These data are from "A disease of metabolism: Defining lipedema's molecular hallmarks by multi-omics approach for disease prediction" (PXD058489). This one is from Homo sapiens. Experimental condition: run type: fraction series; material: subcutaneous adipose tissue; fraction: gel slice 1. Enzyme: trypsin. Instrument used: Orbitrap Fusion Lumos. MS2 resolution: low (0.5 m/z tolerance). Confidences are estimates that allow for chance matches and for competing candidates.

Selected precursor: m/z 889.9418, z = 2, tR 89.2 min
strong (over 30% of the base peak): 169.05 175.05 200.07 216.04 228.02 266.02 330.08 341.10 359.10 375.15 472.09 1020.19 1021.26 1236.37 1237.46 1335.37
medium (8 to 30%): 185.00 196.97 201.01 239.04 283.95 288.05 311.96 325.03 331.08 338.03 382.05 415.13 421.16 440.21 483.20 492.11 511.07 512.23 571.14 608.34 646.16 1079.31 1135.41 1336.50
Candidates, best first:
1. SQN(+0.98)IVTDSSSLSAEAIR	55%
2. something else	45%
Observed mass: 1777.869 Da
Ion assignments: b2+ at 216.04 | y12+ at 1236.37 | y12+ 13C at 1237.46 | y1+ at 175.05 | b10+ or y10+ at 1020.19 | y3+ at 359.10 | y13+ at 1335.37 | y3-H2O+ at 341.10 | y13+ 13C at 1336.50 | y11+ at 1135.41 | y10++ at 511.07 | y2+ at 288.05 | y6+ at 646.16